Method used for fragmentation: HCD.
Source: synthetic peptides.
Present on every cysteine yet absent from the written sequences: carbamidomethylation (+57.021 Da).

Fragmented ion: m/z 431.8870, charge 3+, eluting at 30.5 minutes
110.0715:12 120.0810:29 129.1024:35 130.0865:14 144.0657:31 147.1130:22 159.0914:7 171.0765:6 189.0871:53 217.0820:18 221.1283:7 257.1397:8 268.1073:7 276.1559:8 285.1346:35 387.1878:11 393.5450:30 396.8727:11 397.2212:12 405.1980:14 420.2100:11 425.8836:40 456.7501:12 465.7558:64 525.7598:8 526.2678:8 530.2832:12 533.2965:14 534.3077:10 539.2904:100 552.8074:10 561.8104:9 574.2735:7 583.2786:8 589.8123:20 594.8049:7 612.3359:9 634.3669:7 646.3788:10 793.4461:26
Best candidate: DTFHFLKEEK
Match confidence: 99%
Modifications: none
Mass error: -0.7 ppm
Intensity explained: 78%
Measured neutral mass: 1292.639 Da
Order taken from the database: none
Peak annotations: imm H (110.0715) | imm F (120.0810) | y1-H2O (129.1024) | y1-NH3 (130.0865) | y1 (147.1130) | a2 (189.0871) | b2 (217.0820) | int FH-CO (257.1397) | y2 (276.1559) | int FH (285.1346) | y3-H2O (387.1878) | y9+++ (393.5450) | y3 (405.1980) | parent-H2O+++ (425.8836) | y7-H2O++ (456.7501) | y7++ (465.7558) | y8-H2O++ (530.2832) | y4 (533.2965) | y8++ (539.2904) | b9++ (574.2735) | y9++ (589.8123) | y5 (646.3788) | y6 (793.4461)